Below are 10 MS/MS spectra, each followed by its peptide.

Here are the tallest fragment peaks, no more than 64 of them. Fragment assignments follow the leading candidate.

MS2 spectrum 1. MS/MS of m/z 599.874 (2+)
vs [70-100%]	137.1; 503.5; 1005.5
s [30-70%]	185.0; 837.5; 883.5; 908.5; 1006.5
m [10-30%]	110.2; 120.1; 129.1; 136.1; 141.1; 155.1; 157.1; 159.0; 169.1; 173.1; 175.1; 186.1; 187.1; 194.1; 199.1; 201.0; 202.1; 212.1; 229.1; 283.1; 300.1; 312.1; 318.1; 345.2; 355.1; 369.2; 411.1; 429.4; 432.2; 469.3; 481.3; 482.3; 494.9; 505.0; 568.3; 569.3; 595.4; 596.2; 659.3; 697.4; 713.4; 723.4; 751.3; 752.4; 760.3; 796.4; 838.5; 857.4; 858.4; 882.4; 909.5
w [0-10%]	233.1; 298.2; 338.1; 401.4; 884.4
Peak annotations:
ion	m/z
y1	185.0
b2	194.1
y2	298.2
b4-NH3	345.2
y3	369.2
y4	482.3
y9++	503.5
y5	595.4
y5 isotope	596.2
y6	723.4
y7	837.5
y7 isotope	838.5
b9-H2O	883.5
b9-H2O isotope	884.4
y8	908.5
y8 isotope	909.5
y9	1005.5
y9 isotope	1006.5
Likeliest peptide: GK(+8)PANQLLALR(+10)
Confidence in the match: 0.99

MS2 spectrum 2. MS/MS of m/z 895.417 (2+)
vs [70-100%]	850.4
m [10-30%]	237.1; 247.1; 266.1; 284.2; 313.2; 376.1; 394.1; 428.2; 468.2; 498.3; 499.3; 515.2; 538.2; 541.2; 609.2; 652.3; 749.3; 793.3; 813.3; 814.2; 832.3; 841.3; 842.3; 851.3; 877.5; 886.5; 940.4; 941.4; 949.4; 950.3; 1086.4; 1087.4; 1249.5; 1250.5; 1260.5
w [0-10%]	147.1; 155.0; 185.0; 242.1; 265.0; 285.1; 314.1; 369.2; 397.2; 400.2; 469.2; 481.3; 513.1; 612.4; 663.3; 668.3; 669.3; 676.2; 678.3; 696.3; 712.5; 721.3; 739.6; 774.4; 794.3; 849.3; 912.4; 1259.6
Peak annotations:
ion	m/z
y1	155.0
a2	237.1
y2	242.1
b2-H2O	247.1
b2	265.0
y3	313.2
b3-H2O	376.1
b3	394.1
y4	428.2
a4	513.1
y5	515.2
b4	541.2
y6	652.3
a5	676.2
a6	813.3
y8-H2O	832.3
b6	841.3
b6 isotope	842.3
y8	850.4
y8 isotope	851.3
precursor-H2O++	886.5
a7	912.4
b7	940.4
b7 isotope	941.4
y9	949.4
y9 isotope	950.3
y10	1086.4
y10 isotope	1087.4
y11	1249.5
y11 isotope	1250.5
Likeliest peptide: YTEFYHVPTHSDASK(+8)
Confidence in the match: 0.99

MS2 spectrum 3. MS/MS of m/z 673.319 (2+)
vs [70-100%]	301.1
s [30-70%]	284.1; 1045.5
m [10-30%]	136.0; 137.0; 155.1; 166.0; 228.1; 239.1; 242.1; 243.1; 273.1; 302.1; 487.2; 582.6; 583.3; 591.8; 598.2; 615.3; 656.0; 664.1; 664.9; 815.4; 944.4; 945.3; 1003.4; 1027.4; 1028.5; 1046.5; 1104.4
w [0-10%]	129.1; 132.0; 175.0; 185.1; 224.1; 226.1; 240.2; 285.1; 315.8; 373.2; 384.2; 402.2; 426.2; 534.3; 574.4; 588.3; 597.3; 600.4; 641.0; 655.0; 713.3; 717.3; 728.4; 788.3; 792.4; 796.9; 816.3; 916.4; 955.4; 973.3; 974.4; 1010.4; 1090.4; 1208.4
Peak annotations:
ion	m/z
y1-H2O	137.0
y1	155.1
y2-H2O	224.1
y2	242.1
a2	273.1
b2-NH3	284.1
b2	301.1
y3	373.2
b3-H2O	384.2
b3	402.2
y4	487.2
y10++	591.8
y5-H2O	597.3
y5-NH3	598.2
y5	615.3
precursor-H2O++	664.1
b6-H2O	713.3
y6	728.4
y7	815.4
y7 isotope	816.3
y8	944.4
y8 isotope	945.3
b8-H2O	955.4
b8	973.3
b8 isotope	974.4
y9-H2O	1027.4
y9	1045.5
y9 isotope	1046.5
b9	1104.4
Likeliest peptide: YHTESLQNMSK(+8)
Confidence in the match: 0.99

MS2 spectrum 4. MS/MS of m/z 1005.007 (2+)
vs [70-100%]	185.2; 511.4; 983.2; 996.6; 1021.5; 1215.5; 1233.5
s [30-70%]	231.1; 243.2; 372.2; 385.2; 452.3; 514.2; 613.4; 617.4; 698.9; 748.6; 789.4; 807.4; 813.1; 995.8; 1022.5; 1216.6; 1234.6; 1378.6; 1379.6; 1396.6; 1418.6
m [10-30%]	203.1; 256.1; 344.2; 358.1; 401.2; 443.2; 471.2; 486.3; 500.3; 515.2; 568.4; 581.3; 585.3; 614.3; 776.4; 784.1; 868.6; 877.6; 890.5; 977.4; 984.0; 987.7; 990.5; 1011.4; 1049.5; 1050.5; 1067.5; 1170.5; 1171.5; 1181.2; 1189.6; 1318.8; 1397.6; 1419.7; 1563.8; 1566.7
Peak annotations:
ion	m/z
y1	185.2
b3	256.1
b4	385.2
y3	452.3
y8++	511.4
b5	514.2
b5 isotope	515.2
y4	581.3
a6	585.3
b6	613.4
b6 isotope	614.3
y10++	617.4
y11++	698.9
y12++	748.6
b7	776.4
y6-H2O	789.4
y6	807.4
y13++	813.1
y14++	877.6
y7-H2O	890.5
precursor-H2O++	995.8
y8	1021.5
y8 isotope	1022.5
y10	1233.5
y10 isotope	1234.6
y11	1396.6
y11 isotope	1397.6
Likeliest peptide: AALEEVYPDLTPEETR(+10)R(+10)
Confidence in the match: 0.99

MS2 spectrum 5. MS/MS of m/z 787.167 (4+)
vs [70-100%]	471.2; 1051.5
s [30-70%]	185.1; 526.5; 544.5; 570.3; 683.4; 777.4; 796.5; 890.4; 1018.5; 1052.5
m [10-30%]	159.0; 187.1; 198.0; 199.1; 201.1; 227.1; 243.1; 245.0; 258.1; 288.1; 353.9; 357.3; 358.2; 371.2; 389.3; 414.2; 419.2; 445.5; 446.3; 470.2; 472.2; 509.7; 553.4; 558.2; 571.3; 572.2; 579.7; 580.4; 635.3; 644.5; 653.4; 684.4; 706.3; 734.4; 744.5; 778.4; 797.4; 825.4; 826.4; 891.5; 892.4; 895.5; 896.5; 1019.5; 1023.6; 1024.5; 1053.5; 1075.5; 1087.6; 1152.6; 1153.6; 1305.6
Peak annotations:
ion	m/z
y1	185.1
y3	357.3
y4	414.2
y5	471.2
y5 isotope	472.2
y6	570.3
y6 isotope	571.3
y7	683.4
y7 isotope	684.4
b7	706.3
b8	777.4
y8	796.5
y8 isotope	797.4
b9	890.4
b9 isotope	891.5
y9	895.5
y9 isotope	896.5
b10	1018.5
b10 isotope	1019.5
y10	1023.6
y10 isotope	1024.5
b11-H2O	1087.6
y11	1152.6
y11 isotope	1153.6
b13	1305.6
Likeliest peptide: VPGPVQQALQSAEMSLDEIEQVILVGGATR(+10)
Confidence in the match: 0.98

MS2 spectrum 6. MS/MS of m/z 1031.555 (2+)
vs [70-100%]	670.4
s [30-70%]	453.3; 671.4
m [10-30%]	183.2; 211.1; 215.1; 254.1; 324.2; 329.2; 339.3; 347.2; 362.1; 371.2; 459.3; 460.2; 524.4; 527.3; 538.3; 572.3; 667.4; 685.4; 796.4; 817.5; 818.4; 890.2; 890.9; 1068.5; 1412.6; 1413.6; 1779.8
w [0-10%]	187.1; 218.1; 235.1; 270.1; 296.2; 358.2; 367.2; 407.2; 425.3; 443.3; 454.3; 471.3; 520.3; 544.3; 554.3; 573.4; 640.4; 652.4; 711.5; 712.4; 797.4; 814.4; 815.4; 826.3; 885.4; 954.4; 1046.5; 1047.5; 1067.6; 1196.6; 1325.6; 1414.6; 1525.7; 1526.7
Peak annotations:
ion	m/z
y2	270.1
y3	371.2
y4-NH3	453.3
y4-NH3 isotope	454.3
b5-NH3	520.3
y5	527.3
y6	640.4
y7	711.5
y8	826.3
y17++	890.2
y9	954.4
y10	1067.6
y11	1196.6
y12	1325.6
y13	1412.6
y13 isotope	1413.6
y14	1525.7
y14 isotope	1526.7
Likeliest peptide: FK(+8)PGVISEELQDALGVTDK(+8)
Confidence in the match: 0.99

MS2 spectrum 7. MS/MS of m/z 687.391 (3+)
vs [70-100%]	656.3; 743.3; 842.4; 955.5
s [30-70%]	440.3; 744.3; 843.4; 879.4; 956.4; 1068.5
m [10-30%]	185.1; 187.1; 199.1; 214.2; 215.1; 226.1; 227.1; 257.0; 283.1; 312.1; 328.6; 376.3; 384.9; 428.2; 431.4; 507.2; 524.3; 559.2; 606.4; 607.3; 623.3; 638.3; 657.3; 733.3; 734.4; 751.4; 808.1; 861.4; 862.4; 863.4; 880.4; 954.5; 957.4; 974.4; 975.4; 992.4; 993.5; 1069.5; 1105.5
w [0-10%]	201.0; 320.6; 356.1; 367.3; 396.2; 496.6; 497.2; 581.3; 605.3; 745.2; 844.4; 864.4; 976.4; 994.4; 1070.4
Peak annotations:
ion	m/z
y1	185.1
b4	396.2
y4	428.2
b8++	440.3
b9++	497.2
b5-NH3	507.2
b5	524.3
y5	559.2
b6-H2O	605.3
b6	623.3
y6-H2O	638.3
y6	656.3
y6 isotope	657.3
b7-H2O	733.3
y7	743.3
y7 isotope	744.3
b7 or b14++	751.4
b15-H2O++	808.1
y8	842.4
y8 isotope	843.4
b8-H2O	861.4
b8-NH3	862.4
b8-NH3 isotope	863.4
b8	879.4
b8 isotope	880.4
y9	955.5
y9 isotope	956.4
b9	992.4
b9 isotope	993.5
y10	1068.5
y10 isotope	1069.5
Likeliest peptide: QLGPQVQQIILVSPMGVSR(+10)
Confidence in the match: 0.99

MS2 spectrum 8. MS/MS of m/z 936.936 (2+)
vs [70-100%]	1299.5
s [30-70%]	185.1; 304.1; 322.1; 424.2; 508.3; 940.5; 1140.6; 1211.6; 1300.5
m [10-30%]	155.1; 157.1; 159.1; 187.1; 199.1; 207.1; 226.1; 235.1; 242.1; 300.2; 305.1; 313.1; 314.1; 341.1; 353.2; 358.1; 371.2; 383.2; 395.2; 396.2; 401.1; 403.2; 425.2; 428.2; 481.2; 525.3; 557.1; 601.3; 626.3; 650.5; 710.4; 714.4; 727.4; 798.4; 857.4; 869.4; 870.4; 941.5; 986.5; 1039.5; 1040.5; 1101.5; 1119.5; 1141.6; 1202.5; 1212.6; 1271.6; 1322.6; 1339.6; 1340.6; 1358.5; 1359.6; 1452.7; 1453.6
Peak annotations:
ion	m/z
y1	185.1
b3-H2O	313.1
y3	395.2
b4-NH3	428.2
y4	508.3
b5-NH3	557.1
y11++	650.5
y6	710.4
y7	857.4
y8	986.5
y9	1101.5
y10	1202.5
y11	1299.5
y11 isotope	1300.5
Likeliest peptide: WSGNEPTDEFSDLPLR(+10)
Confidence in the match: 0.99

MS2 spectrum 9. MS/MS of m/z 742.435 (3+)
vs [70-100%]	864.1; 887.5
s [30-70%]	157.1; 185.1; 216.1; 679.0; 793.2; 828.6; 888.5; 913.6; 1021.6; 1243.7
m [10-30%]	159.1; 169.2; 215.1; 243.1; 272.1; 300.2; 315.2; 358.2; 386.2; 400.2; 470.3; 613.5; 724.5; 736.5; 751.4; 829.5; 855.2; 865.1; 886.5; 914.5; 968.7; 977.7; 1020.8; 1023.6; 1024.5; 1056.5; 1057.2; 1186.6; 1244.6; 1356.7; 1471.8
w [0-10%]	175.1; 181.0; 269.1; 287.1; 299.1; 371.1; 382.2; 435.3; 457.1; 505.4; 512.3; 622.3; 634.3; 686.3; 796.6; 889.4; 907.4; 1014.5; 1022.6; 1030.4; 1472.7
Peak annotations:
ion	m/z
a2	157.1
b2	185.1
b3	272.1
b4-H2O	382.2
b4	400.2
y4	505.4
y9++	512.3
y11++	622.3
y5	634.3
y12++	679.0
y14++	793.2
b16++	796.6
y15++	828.6
y16++	864.1
y8	887.5
y8 isotope	888.5
y17++	913.6
y18-H2O++	968.7
y18++	977.7
y9	1023.6
y9 isotope	1024.5
y20++	1056.5
y10	1186.6
y11	1243.7
y11 isotope	1244.6
y12	1356.7
y13	1471.8
y13 isotope	1472.7
Likeliest peptide: IASQVAALDLGYK(+8)PGVEAIR(+10)K(+8)
Confidence in the match: 0.99

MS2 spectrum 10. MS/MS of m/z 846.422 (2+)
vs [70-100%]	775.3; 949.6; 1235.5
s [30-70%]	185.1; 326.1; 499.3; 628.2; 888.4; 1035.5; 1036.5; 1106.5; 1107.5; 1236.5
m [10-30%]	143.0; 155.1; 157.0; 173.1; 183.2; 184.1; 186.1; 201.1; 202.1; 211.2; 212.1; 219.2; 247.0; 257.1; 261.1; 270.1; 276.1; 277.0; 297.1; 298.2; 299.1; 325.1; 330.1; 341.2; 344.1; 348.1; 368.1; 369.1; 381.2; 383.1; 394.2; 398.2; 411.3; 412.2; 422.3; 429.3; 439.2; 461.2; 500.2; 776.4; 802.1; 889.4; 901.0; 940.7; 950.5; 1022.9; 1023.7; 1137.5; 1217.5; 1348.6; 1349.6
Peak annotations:
ion	m/z
b2	143.0
y1	155.1
b3	257.1
y2	270.1
b4-H2O	326.1
b4	344.1
y3-NH3	381.2
y3	398.2
a5	429.3
b5-H2O	439.2
y4	499.3
y4 isotope	500.2
y5	628.2
y6	775.3
y6 isotope	776.4
y7	888.4
y7 isotope	889.4
y8	1035.5
y8 isotope	1036.5
y9	1106.5
y9 isotope	1107.5
y10-H2O	1217.5
y10	1235.5
y10 isotope	1236.5
y11	1348.6
y11 isotope	1349.6
Likeliest peptide: AANSLEAFIFETQDK(+8)
Confidence in the match: 0.99

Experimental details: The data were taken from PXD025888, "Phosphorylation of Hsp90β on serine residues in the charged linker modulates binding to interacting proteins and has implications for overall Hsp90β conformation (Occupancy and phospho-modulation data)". In terms of species, the sample is from Homo sapiens. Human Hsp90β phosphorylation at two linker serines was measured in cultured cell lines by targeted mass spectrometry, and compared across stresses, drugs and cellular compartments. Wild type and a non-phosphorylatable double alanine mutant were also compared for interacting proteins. Instrument used: Orbitrap Fusion. Fragment masses are of low resolution, good to about 0.5 m/z.